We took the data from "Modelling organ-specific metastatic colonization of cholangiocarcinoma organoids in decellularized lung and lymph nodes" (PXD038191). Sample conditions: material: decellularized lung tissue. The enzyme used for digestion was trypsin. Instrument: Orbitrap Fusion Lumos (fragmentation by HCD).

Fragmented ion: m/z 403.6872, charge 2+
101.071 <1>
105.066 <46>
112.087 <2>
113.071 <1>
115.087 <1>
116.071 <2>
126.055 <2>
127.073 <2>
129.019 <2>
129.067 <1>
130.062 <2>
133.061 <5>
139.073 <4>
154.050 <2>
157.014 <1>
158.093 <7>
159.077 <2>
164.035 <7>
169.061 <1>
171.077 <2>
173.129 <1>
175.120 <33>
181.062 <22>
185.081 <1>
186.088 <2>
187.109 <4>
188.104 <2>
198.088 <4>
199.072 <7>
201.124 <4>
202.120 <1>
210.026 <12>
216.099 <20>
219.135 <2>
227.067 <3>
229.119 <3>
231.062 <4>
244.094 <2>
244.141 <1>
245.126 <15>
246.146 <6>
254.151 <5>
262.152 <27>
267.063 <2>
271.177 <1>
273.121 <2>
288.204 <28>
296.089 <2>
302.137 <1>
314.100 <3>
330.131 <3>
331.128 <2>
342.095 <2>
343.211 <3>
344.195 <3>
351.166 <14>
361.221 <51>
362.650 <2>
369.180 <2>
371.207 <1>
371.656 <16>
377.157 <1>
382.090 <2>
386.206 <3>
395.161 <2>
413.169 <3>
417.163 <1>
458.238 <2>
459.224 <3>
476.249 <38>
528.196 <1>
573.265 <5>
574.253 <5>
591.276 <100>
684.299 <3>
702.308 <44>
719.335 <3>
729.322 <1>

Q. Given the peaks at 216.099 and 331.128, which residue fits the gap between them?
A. It works out to 115.029, which fits aspartate (D) (residue mass 115.027).

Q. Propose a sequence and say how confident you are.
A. SQDDVSR (near certain)

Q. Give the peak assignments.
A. {"175.120": "y_1 +R", "262.152": "y_2 +S", "361.221": "y_3 +V", "476.249": "y_4 +D", "591.276": "y_5 +D", "719.335": "y_6 +Q", "216.099": "b_2 +SQ", "331.128": "b_3 +D", "158.093": "y_1-NH3", "244.141": "y_2-H2O", "245.126": "y_2-NH3", "343.211": "y_3-H2O", "344.195": "y_3-NH3", "458.238": "y_4-H2O", "459.224": "y_4-NH3", "573.265": "y_5-H2O", "574.253": "y_5-NH3", "702.308": "y_6-NH3", "351.166": "y_6-H2O++", "198.088": "b_2-H2O", "199.072": "b_2-NH3", "314.100": "b_3-NH3", "528.196": "b_5-NH3", "188.104": "a_2", "187.109": "int. VS", "231.062": "int. DD", "244.094": "int. QD", "302.137": "int. DVS", "330.131": "int. DDV", "417.163": "int. DDVS", "101.071": "imm Q", "112.087": "imm R-NH3"}

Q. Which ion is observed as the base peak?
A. The identity of the m/z 591.276 peak is y_5: the last 5 residues (DDVSR), charge 1+.